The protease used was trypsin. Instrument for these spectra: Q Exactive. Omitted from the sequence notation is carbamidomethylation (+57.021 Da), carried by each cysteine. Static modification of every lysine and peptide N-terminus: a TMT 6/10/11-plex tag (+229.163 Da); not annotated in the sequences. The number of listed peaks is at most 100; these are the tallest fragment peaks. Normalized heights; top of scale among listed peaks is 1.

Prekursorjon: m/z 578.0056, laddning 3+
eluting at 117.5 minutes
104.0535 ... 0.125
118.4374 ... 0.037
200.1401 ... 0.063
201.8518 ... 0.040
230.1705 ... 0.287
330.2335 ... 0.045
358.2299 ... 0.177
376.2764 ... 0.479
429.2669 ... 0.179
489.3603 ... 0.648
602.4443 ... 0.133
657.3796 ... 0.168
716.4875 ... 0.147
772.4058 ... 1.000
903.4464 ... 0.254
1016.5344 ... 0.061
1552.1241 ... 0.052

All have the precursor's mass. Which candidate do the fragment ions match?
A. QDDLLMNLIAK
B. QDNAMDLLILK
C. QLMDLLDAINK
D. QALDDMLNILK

Candidate D.

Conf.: 99%
Peak annotations:
m/z 104.0535: Imm-M
m/z 230.1705: intact tag
m/z 330.2335: a1
m/z 358.2299: b1
m/z 376.2764: y1
m/z 429.2669: b2
m/z 489.3603: y2
m/z 602.4443: y3
m/z 657.3796: b4
m/z 716.4875: y4
m/z 772.4058: b5
m/z 903.4464: b6
m/z 1016.5344: b7